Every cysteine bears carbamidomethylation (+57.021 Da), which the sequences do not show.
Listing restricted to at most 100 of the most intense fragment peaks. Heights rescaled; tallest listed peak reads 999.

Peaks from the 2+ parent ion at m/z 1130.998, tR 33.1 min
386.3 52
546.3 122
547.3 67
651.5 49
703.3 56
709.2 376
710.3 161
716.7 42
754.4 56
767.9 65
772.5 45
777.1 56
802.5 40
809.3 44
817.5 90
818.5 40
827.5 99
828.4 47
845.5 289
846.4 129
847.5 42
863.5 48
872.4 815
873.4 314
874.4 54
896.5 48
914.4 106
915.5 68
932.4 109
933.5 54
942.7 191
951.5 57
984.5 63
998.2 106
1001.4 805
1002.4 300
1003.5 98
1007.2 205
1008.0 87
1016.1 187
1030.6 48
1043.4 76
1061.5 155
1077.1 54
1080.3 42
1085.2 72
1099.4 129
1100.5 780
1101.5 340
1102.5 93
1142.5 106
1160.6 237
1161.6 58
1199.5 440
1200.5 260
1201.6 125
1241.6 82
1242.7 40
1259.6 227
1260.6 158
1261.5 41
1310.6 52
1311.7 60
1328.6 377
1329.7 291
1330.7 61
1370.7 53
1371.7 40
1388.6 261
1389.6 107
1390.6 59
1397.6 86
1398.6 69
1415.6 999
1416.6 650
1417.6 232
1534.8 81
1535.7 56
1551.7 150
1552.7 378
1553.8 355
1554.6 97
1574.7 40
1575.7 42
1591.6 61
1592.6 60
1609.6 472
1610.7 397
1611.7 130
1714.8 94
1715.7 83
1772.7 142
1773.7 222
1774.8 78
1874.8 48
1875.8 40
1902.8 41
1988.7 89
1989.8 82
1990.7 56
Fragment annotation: [(386.3, "y3"), (546.3, "y4"), (709.2, "y5"), (710.3, "y5 13C"), (777.1, "y12++"), (827.5, "b7-H2O"), (845.5, "b7"), (846.4, "b7 13C"), (872.4, "y6"), (873.4, "y6 13C"), (914.4, "b8-H2O"), (932.4, "b8"), (933.5, "b8 13C"), (951.5, "y15++"), (984.5, "y7-NH3"), (1001.4, "y7"), (1002.4, "y7 13C"), (1016.1, "y16++"), (1061.5, "b9"), (1100.5, "y8"), (1101.5, "y8 13C"), (1142.5, "b10-H2O"), (1160.6, "b10"), (1161.6, "b10 13C"), (1199.5, "y9"), (1200.5, "y9 13C"), (1241.6, "b11-H2O"), (1259.6, "b11"), (1260.6, "b11 13C"), (1310.6, "y10-H2O"), (1328.6, "y10"), (1329.7, "y10 13C"), (1370.7, "b12-H2O"), (1388.6, "b12"), (1389.6, "b12 13C"), (1397.6, "y11-H2O"), (1415.6, "y11"), (1416.6, "y11 13C"), (1534.8, "b13-NH3 or y12-H2O"), (1551.7, "b13"), (1552.7, "y12"), (1553.8, "y12 13C"), (1609.6, "y13"), (1610.7, "y13 13C"), (1714.8, "b14"), (1715.7, "b14 13C"), (1772.7, "y14"), (1874.8, "b15"), (1875.8, "b15 13C"), (1988.7, "b16"), (1989.8, "b16 13C")]
Ranking:
* TKEEYGHSEVVEYYCNPR isolated at M+1: 90%
Modifications: only the fixed ones
Chemical formula: C98H142N26O34S
Calculated monoisotopic mass: 2258.9902 Da
Intensity explained: 77%
Bonds covered: 15 of 17
Species: Homo sapiens
Neutral mass: 2259.981 Da (M+1 peak)

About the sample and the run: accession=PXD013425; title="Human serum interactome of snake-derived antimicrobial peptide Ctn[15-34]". Material from Homo sapiens was analysed. Protease for the digest: trypsin. Acquired on LTQ Orbitrap Velos with CID. Fragment m/z values are accurate only to about 0.5.